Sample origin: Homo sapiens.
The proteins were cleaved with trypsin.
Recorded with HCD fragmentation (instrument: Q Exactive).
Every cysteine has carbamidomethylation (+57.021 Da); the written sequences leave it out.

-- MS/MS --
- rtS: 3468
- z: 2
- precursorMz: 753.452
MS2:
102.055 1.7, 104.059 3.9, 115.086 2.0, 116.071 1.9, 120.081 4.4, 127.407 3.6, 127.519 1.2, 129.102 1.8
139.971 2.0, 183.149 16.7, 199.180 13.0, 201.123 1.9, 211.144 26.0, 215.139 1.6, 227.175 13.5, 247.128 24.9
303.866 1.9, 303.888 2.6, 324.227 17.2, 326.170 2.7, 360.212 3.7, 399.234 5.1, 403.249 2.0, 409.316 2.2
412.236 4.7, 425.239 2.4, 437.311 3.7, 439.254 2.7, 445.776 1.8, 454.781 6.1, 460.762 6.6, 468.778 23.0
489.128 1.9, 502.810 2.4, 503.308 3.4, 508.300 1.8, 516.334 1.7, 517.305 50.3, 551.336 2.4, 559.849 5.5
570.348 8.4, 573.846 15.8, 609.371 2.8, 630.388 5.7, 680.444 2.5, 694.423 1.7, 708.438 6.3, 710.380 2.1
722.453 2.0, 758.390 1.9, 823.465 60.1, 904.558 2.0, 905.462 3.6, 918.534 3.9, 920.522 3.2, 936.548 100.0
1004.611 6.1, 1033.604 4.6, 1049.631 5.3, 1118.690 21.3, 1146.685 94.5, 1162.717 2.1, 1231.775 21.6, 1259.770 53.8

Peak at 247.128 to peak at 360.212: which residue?
The residue matching the gap of 113.084 is leucine or isoleucine (L/I), residue mass 113.084.

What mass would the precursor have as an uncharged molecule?
First m/z − 1.00728, then × 2: 1504.889 Da.

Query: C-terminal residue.
D, that is, aspartate.

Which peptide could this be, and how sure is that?
LERPLVDLPLLLD (99%)

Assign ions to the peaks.
y2: 247.128
y3: 360.212
y5: 570.348
b3: 399.234
b5: 609.371
b6: 708.438
b7: 823.465
b7 2+: 412.236
b8: 936.548
b8 2+: 468.778
b9: 1033.604
b9 2+: 517.305
b10: 1146.685
b10 2+: 573.846
b11: 1259.770
b11 2+: 630.388
b8-H2O: 918.534
b9-H2O 2+: 508.300
a2: 215.139
a6: 680.444
a10: 1118.690
a11: 1231.775
internal PL-CO: 183.149
internal LL-CO: 199.180
internal PL: 211.144
internal LL: 227.175
internal LPL: 324.227
internal DLP: 326.170
internal PLVD: 425.239
internal LPLL: 437.311
internal DLPL: 439.254
E immonium: 102.055

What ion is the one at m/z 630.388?
Identity of m/z 630.388: b11 2+ - the first 11 residues (LERPLVDLPLL), charge 2+.